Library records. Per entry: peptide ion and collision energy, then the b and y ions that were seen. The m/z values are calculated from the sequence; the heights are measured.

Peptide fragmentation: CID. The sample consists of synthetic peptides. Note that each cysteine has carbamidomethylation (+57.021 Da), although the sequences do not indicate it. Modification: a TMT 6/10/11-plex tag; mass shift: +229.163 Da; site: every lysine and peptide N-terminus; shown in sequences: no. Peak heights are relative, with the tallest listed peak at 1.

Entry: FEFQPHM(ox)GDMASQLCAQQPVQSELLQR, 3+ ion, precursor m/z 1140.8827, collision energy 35
(377.239,0.023) [b1]
(416.262,0.023) [y3]
(506.281,0.035) [b2]
(508.264,0.035) [b6 2+]
(529.346,0.070) [y4]
(581.781,0.035) [b7 2+]
(653.350,0.035) [b3]
(658.388,0.035) [y5]
(667.805,0.070) [b9 2+]
(733.326,0.070) [b10 2+]
(745.420,0.151) [y6]
(768.844,0.058) [b11 2+]
(778.896,0.012) [y13 2+]
(781.408,0.233) [b4]
(812.360,0.035) [b12 2+]
(835.438,0.047) [y14 2+]
(873.479,0.105) [y7]
(876.390,0.174) [b13 2+]
(878.461,0.023) [b5]
(932.932,0.267) [b14 2+]
(942.983,0.035) [y16 2+]
(972.547,0.035) [y8]
(978.502,0.023) [y17 2+]
(1012.947,0.186) [b15 2+]
(1015.520,0.140) [b6]
(1044.022,0.047) [y18 2+]
(1048.465,0.128) [b16 2+]
(1069.600,1.000) [y9]
(1101.536,0.023) [y19 2+]
(1112.495,0.535) [b17 2+]
(1162.555,0.058) [b7]
(1176.524,0.674) [b18 2+]
(1197.659,0.279) [y10]
(1203.564,0.035) [y21 2+]
(1219.577,0.023) [b8]
(1272.094,0.012) [y22 2+]
(1274.585,0.151) [b20 2+]
(1320.620,0.163) [y23 2+]
(1325.717,0.140) [y11]
(1334.604,0.058) [b9]
(1338.614,0.105) [b21 2+]
(1382.130,0.023) [b22 2+]
(1396.754,0.163) [y12]
(1446.651,0.058) [b23 2+]
(1458.183,0.035) [y25 2+]
(1465.644,0.035) [b10]
(1503.193,0.140) [b24 2+]
(1522.705,0.047) [y26 2+]
(1536.681,0.058) [b11]
(1556.785,0.221) [y13]
(1559.735,0.105) [b25 2+]
(1623.713,0.186) [b12]
(1669.869,0.081) [y14]
(1751.772,0.023) [b13]
(1797.928,0.035) [y15]
(1864.856,0.012) [b14]
(1884.960,0.047) [y16]
(1955.997,0.023) [y17]

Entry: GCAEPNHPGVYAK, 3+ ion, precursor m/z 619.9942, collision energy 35
(376.276,0.210) [y1]
(432.263,0.890) [y6 2+]
(447.313,0.360) [y2]
(498.232,0.700) [b7 2+]
(500.793,0.060) [y7 2+]
(518.259,0.060) [b3]
(546.758,0.080) [b8 2+]
(557.814,0.020) [y8 2+]
(575.269,0.160) [b9 2+]
(606.340,0.350) [y9 2+]
(610.376,0.440) [y3]
(624.803,0.030) [b10 2+]
(647.302,0.550) [b4]
(706.335,0.140) [b11 2+]
(709.445,0.150) [y4]
(741.854,0.090) [b12 2+]
(744.355,0.020) [b5]
(766.466,0.230) [y5]
(786.396,0.010) [y12 2+]
(858.398,0.470) [b6]
(863.519,1.000) [y6]
(995.457,0.530) [b7]

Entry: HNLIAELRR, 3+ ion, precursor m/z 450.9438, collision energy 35
(166.114,0.010) [y2 2+]
(175.119,0.370) [y1]
(184.118,0.020) [b1 2+]
(222.656,0.360) [y3 2+]
(241.140,0.410) [b2 2+]
(287.177,0.040) [y4 2+]
(297.682,0.530) [b3 2+]
(322.696,0.100) [y5 2+]
(331.220,0.120) [y2]
(354.224,0.120) [b4 2+]
(367.229,0.210) [b1]
(379.238,0.170) [y6 2+]
(389.742,0.080) [b5 2+]
(435.780,0.300) [y7 2+]
(444.304,0.240) [y3]
(454.264,0.030) [b6 2+]
(481.272,0.510) [b2]
(492.801,0.120) [y8 2+]
(510.806,0.070) [b7 2+]
(573.347,0.140) [y4]
(588.856,1.000) [b8 2+]
(594.356,0.470) [b3]
(644.384,0.360) [y5]
(707.440,0.100) [b4]
(757.468,0.050) [y6]
(778.477,0.040) [b5]
(907.520,0.170) [b6]
(1020.604,0.030) [b7]

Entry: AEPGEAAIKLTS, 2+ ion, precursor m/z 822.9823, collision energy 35
(301.207,0.150) [b1]
(430.250,0.670) [b2]
(431.284,0.080) [y6 2+]
(527.303,0.040) [b3]
(584.324,0.030) [b4]
(608.361,0.040) [y10 2+]
(663.395,0.670) [b9 2+]
(677.440,0.200) [y4]
(713.367,0.260) [b5]
(719.937,0.430) [b10 2+]
(770.461,0.730) [b11 2+]
(784.404,0.100) [b6]
(790.524,0.270) [y5]
(855.441,0.130) [b7]
(861.561,0.090) [y6]
(932.598,0.210) [y7]
(968.525,0.140) [b8]
(1061.640,0.030) [y8]
(1118.662,0.040) [y9]
(1215.715,1.000) [y10]
(1344.757,0.110) [y11]